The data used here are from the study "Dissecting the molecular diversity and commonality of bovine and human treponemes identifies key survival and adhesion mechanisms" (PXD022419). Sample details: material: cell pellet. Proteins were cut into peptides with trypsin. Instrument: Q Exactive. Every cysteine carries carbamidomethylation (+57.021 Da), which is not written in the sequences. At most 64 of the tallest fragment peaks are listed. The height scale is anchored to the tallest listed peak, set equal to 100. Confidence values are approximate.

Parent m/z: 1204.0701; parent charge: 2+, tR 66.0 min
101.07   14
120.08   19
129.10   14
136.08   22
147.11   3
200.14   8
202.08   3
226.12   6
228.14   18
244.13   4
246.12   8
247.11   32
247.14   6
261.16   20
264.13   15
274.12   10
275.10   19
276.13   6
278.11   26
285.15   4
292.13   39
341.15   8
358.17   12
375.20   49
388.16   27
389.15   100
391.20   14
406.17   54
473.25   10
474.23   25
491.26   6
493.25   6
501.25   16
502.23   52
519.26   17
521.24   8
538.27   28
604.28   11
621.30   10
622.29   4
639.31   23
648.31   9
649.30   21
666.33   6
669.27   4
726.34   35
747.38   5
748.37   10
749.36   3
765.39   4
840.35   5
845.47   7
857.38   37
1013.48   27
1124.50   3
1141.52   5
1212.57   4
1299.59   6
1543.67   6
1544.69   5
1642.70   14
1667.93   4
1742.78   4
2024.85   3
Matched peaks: 389.15 (b3-NH3), 406.17 (b3), 502.23 (b4-NH3), 375.20 (y3), 292.13 (b2), 857.38 (y7), 726.34 (y6), 538.27 (y4), 1013.48 (y9), 388.16 (b3-H2O), 278.11 (internal YN), 639.31 (y5), 136.08 (imm(Y)), 649.30 (b5-NH3), 261.16 (y2), 275.10 (b2-NH3), 120.08 (imm(F)), 228.14 (internal NL), 519.26 (b4), 501.25 (b4-H2O), 264.13 (a2), 101.07 (a1), 129.10 (y1-H2O), 391.20 (internal YNL), 358.17 (y3-NH3), 274.12 (b2-H2O), 748.37 (b6-NH3), 621.30 (y5-H2O), 648.31 (b5-H2O), 200.14 (internal NL-CO), 521.24 (y4-NH3), 247.14 (internal FV), 1299.59 (y12), 1543.67 (y14), 666.33 (b5), 491.26 (a4), 840.35 (y7-NH3), 747.38 (b6-H2O), 1141.52 (y10), 1212.57 (y11), 765.39 (b6), 622.29 (y5-NH3), 285.15 (internal QGV), 244.13 (y2-NH3), 147.11 (y1), 1124.50 (y10-NH3)
ID: QYNLFVVEDSAQGVMSTYNNK
Est. probability: 99%
PTMs: none | Mass error: +3.9 ppm | Explained intensity: 84% | Bonds covered: 17 of 20 | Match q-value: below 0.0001 | Order not shown by the fragments: Q1-Y2, E8-D9, G13-V14